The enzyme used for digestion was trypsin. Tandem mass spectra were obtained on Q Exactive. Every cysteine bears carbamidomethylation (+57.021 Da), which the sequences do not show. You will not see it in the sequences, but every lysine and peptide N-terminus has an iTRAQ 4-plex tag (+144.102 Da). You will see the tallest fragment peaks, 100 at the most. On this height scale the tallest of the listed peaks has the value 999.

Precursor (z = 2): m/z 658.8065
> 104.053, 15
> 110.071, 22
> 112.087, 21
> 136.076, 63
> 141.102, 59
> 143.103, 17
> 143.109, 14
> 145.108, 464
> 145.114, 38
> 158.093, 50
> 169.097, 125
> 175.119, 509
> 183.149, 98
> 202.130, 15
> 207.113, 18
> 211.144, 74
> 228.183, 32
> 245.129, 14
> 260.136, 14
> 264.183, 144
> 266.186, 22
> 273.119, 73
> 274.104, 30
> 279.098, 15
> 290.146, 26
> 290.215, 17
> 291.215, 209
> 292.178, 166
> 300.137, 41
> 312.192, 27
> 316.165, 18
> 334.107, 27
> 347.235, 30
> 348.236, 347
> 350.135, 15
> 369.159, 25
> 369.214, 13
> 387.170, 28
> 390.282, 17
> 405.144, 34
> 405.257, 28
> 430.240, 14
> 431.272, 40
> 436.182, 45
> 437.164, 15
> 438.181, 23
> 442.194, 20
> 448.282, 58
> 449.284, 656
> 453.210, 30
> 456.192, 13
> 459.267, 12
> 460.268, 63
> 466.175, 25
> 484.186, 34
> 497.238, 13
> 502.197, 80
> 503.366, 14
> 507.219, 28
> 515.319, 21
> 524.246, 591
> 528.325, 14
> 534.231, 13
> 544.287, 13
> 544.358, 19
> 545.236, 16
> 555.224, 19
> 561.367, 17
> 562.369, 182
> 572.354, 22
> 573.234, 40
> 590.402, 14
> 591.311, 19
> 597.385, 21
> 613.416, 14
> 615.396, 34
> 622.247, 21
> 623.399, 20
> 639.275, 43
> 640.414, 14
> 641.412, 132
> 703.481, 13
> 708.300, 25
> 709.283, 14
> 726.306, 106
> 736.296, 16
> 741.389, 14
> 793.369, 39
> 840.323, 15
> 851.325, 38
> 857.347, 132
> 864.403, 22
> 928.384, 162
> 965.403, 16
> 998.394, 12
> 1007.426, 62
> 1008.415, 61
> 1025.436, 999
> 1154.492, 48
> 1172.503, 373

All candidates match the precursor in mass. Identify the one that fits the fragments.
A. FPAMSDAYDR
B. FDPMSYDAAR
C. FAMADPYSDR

(A)
Matching the b and y ions to the spectrum gives 14 for A, 3 for B and 4 for C.

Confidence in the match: 99%
Fragment assignments: 175.119 = y1 | 290.146 = y2 | 453.210 = y3 | 524.246 = y4 | 639.275 = y5 | 726.306 = y6 | 857.347 = y7 | 928.384 = y8 | 1025.436 = y9 | 292.178 = b1 | 460.268 = b3 | 591.311 = b4 | 793.369 = b6 | 864.403 = b7 | 158.093 = y1-NH3 | 273.119 = y2-NH3 | 436.182 = y3-NH3 | 507.219 = y4-NH3 | 622.247 = y5-NH3 | 708.300 = y6-H2O | 709.283 = y6-NH3 | 840.323 = y7-NH3 | 1007.426 = y9-H2O | 1008.415 = y9-NH3 | 264.183 = a1 | 141.102 = int. PA-CO | 169.097 = int. PA | 274.104 = int. SDA | 279.098 = int. YD | 300.137 = int. PAM | 334.107 = int. MSD | 350.135 = int. DAY | 387.170 = int. PAMS | 405.144 = int. AMSD | 437.164 = int. SDAY | 502.197 = int. PAMSD | 573.234 = int. PAMSDA | 104.053 = imm(M) | 112.087 = imm(R-NH3) | 136.076 = imm(Y) | 145.108 = cleaved tag